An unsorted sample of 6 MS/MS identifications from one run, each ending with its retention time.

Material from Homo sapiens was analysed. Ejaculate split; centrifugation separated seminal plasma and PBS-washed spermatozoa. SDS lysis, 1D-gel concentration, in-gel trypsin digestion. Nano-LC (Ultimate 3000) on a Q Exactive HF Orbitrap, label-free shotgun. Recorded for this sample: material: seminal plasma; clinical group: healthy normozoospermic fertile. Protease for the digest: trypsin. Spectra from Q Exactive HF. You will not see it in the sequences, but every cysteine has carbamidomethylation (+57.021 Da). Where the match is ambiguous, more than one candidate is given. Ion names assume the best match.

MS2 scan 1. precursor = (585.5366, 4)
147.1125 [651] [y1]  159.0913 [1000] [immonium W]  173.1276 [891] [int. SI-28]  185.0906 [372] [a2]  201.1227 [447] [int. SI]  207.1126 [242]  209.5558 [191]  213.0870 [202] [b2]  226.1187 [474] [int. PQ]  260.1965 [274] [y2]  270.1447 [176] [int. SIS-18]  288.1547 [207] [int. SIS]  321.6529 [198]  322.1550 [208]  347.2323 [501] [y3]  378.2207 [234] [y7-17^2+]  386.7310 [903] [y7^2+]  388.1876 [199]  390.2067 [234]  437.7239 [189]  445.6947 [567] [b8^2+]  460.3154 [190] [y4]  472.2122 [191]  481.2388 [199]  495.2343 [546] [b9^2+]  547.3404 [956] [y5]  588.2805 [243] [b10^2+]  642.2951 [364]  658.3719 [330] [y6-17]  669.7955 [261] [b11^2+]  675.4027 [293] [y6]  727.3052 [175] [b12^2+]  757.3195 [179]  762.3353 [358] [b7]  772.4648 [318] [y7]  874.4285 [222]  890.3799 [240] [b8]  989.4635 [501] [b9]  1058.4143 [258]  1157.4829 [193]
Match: DPAGHFHQVWYDNPQSISLK
Confidence in the match: 99%
RT (min): 39.6

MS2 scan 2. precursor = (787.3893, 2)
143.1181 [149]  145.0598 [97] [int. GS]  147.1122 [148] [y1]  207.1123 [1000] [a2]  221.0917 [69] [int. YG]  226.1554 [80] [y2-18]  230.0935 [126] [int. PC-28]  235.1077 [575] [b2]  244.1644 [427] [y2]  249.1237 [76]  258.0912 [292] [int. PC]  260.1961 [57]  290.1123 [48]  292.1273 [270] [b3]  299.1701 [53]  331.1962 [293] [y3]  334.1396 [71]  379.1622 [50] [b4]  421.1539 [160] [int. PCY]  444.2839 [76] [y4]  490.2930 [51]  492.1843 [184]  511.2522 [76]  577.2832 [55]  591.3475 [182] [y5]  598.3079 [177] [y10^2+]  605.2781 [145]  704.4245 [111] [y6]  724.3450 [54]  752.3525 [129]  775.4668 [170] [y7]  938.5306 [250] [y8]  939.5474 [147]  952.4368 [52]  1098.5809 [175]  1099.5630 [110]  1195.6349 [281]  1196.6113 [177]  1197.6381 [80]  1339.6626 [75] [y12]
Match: AYGSPCYALFLSPK
Confidence in the match: 99%
RT (min): 51.6

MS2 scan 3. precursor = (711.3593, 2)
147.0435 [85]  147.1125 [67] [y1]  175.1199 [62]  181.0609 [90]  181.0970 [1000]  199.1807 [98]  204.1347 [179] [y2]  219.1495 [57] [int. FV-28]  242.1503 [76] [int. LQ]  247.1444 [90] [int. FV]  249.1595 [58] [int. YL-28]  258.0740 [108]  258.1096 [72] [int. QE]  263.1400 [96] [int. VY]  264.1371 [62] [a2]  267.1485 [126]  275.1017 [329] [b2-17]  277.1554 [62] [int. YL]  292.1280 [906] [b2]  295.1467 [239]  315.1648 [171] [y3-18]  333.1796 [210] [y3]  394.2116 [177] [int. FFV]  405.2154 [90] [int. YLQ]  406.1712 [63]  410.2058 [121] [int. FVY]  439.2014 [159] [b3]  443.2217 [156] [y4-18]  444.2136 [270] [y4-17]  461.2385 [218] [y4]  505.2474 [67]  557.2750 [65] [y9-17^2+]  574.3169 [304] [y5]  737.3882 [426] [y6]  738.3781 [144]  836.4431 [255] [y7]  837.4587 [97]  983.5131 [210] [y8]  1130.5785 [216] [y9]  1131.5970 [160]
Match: YQFFVYLQEGK
Confidence in the match: 99%
RT (min): 53.4

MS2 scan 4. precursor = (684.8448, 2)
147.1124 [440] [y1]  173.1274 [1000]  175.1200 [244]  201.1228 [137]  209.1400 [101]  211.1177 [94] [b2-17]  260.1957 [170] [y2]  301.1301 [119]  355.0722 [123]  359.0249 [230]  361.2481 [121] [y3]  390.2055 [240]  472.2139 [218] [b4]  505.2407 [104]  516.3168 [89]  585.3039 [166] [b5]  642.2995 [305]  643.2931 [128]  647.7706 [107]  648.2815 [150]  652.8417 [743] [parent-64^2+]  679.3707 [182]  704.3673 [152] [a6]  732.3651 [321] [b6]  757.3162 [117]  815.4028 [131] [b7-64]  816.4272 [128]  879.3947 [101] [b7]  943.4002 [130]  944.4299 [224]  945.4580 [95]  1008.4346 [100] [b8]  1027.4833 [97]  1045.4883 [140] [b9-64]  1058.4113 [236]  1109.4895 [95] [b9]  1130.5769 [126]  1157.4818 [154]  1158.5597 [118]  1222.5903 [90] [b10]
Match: AREDIFM(ox)ETLK
Confidence in the match: 99%
RT (min): 29.2

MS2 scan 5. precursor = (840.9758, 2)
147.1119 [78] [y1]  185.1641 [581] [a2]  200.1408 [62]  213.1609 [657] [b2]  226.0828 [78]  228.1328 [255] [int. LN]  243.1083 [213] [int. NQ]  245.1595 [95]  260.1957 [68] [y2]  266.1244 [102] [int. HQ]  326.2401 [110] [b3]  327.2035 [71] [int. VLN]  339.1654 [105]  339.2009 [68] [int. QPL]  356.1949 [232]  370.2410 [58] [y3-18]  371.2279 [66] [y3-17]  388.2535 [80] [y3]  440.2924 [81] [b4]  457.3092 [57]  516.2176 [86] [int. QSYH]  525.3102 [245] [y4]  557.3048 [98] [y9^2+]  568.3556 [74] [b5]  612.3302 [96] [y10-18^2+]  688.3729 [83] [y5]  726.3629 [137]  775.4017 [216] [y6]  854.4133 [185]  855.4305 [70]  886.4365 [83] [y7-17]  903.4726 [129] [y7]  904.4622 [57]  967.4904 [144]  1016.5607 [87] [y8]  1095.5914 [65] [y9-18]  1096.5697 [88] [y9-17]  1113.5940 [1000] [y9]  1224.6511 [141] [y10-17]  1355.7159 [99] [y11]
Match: LVLNQPLQSYHQLK
Confidence in the match: 99%
RT (min): 34.0

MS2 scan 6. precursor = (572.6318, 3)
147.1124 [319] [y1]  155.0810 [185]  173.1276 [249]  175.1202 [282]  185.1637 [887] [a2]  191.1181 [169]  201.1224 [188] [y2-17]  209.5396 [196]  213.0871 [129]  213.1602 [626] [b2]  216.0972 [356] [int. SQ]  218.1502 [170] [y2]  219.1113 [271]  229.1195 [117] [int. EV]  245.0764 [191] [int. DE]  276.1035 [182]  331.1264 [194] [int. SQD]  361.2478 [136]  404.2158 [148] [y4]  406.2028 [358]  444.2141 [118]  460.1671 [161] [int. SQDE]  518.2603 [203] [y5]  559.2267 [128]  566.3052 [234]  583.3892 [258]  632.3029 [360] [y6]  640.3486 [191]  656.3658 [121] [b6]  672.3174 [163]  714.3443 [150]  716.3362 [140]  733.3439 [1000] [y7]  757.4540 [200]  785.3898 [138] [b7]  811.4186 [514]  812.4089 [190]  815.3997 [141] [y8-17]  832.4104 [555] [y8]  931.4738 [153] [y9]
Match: IVISQDEVVTNNGEAK
Confidence in the match: 99%
RT (min): 23.9